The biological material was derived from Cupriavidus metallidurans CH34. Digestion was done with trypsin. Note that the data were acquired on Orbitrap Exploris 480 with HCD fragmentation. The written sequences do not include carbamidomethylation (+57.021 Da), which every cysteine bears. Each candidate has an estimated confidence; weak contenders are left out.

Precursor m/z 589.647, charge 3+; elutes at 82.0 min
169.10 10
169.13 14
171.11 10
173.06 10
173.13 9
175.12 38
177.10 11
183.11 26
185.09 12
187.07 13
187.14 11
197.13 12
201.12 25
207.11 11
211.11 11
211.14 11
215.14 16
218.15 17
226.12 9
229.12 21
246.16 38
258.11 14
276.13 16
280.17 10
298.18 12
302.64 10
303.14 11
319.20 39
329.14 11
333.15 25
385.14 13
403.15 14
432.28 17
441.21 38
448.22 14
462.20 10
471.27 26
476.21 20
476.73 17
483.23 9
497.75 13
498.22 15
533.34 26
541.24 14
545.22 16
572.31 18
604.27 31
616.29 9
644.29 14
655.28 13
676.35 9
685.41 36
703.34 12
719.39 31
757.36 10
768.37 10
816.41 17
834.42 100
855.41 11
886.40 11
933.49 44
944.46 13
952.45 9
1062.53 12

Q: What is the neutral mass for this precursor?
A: Result 1765.919 Da; calc: (m/z − 1.00728) × 3.

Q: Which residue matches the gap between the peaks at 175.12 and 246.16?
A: They sit 71.04 apart, and that matches alanine (A) (residue mass 71.04).

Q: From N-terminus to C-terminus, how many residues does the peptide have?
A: 15 residues in total.

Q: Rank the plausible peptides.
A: FMHEVIEPVITPQAR
ID confidence: 0.99

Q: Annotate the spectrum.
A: 246.16 -> y2, 175.12 -> y1, 685.41 -> y6, 471.27 -> y4, 572.31 -> y5, 545.22 -> b4, 644.29 -> b5, 886.40 -> b7, 757.36 -> b6, 483.23 -> b8-H2O^2, 616.29 -> a5

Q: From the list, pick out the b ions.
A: b4, b5, b6 and b7.

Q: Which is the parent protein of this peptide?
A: Phosphoserine phosphatase (serB2, Q1LJ90), residues 80 to 94.

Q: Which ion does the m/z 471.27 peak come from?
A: You are looking at y4 at m/z 471.27, which corresponds to the last 4 residues (PQAR), charge 1+.

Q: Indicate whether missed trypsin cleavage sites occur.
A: It has none.